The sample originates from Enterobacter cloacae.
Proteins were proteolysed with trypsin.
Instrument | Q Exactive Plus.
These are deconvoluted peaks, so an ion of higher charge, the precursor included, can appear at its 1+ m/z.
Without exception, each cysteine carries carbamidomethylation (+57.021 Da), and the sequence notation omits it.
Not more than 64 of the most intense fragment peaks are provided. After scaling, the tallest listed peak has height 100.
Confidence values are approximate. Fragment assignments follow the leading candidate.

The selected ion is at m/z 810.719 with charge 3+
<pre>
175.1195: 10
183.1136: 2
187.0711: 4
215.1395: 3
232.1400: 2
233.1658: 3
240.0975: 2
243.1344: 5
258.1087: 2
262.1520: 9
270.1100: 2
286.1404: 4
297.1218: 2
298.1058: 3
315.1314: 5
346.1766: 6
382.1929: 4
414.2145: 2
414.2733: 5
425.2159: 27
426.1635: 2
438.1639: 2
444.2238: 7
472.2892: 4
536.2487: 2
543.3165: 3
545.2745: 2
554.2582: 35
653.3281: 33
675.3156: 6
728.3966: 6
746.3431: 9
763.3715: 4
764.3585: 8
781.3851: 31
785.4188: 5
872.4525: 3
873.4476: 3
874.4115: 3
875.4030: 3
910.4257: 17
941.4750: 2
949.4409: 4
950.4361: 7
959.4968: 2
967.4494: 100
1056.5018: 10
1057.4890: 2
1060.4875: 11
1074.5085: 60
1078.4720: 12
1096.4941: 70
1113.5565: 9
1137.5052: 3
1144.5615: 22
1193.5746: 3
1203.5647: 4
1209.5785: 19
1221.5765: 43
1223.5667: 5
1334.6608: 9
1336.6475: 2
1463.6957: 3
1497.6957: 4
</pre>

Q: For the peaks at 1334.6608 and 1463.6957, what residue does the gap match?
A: Observed 129.0349, residue mass 129.0426, matched to glutamate (E).

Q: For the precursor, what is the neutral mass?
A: Computed: 2429.135 Da. Method: (m/z − 1.00728) × 3.

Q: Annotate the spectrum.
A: 175.12 [y1]; 183.11 [b2-NH3]; 187.07 [EG internal]; 215.14 [TI internal]; 240.10 [EQ-H2O internal]; 243.13 [IE internal]; 258.11 [EQ internal]; 262.15 [y2]; 297.12 [ENA-H2O internal]; 315.13 [ENA internal]; 382.19 [y6-H2O(2+)]; 414.27 [b4]; 425.22 [y3]; 536.25 [y4-H2O]; 543.32 [b5]; 554.26 [y4]; 653.33 [y5]; 728.40 [b7]; 763.37 [y6-H2O]; 764.36 [y6-NH3]; 781.39 [y6]; 785.42 [b8]; 872.45 [b9]; 910.43 [y7]; 941.48 [b10-H2O]; 949.44 [y8-H2O]; 967.45 [y8]; 1056.50 [b11-H2O]; 1057.49 [b11-NH3]; 1074.51 [b11]; 1096.49 [y9]; 1203.56 [b12-H2O]; 1209.58 [y10]; 1221.58 [b12]; 1334.66 [b13]; 1463.70 [b14]

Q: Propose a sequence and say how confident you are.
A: KATIENAGSSDFLEGEQVEYSR (0.99)

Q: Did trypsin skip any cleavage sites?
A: 1 missed: after K1.

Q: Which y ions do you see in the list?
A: y1, y2, y3, y4, y5, y6, y7, y8, y9 and y10.

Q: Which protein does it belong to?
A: DNA-directed RNA polymerase subunit beta' (rpoC, A0A7H8UAG5), residues 1263 to 1284.

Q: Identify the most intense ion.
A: That's y8 at m/z 967.4494, in other words the last 8 residues (GEQVEYSR), charge 1+.